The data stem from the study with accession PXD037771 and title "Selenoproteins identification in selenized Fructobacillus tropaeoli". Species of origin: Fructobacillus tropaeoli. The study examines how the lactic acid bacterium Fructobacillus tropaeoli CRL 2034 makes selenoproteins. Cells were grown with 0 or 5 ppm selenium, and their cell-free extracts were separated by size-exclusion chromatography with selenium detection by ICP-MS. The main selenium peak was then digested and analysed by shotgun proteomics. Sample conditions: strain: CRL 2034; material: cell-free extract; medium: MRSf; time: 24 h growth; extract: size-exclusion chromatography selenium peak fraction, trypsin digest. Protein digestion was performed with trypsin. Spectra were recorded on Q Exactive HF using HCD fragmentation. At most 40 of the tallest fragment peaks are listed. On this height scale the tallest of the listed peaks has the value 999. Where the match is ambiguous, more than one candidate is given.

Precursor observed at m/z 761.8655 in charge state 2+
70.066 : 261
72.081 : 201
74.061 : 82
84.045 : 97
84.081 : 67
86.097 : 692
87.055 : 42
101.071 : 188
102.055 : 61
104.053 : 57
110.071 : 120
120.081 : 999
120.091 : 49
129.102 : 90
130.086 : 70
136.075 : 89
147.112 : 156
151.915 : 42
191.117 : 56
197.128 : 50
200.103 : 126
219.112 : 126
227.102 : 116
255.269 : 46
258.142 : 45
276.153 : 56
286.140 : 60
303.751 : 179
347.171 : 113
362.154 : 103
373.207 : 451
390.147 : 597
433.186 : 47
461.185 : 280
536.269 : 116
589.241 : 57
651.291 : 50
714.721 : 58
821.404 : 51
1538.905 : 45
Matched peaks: {"y(1)": 147.112, "y(2)": 276.153, "y(3)": 373.207, "y(4)": 536.269, "y(5)": 651.291, "y(7)": 821.404, "b(3)": 390.147, "b(4)": 461.185, "b(5)": 589.241, "y(1)-H2O": 129.102, "y(1)-NH3": 130.086, "y(2)-H2O": 258.142, "a(1)": 84.045, "a(3)": 362.154, "a(4)": 433.186, "internal FA-CO": 191.117, "internal AQ": 200.103, "internal FA": 219.112, "internal PE": 227.102, "internal GLD": 286.140, "internal FAQ": 347.171, "imm(P)": 70.066, "imm(K-NH3)": 84.081, "imm(L/I)": 86.097, "imm(Q)": 101.071, "imm(E)": 102.055, "imm(M)": 104.053, "imm(F)": 120.081, "imm(Y)": 136.075}
Possible peptides: {"(-17.03)-QMFAQLGLDYPEK": 0.99}
PTMs: cyclisation to pyroglutamate on the N-terminus; Molecular formula: C70H103N15O21S; Monoisotopic mass: 1521.7174 Da; Matched intensity: 85%; From protein: Methionine--tRNA ligase (metG, A0A3F3HG39); Protein positions: 486-498; Protein's organism: Fructobacillus tropaeoli; Neutral mass: 1521.716 Da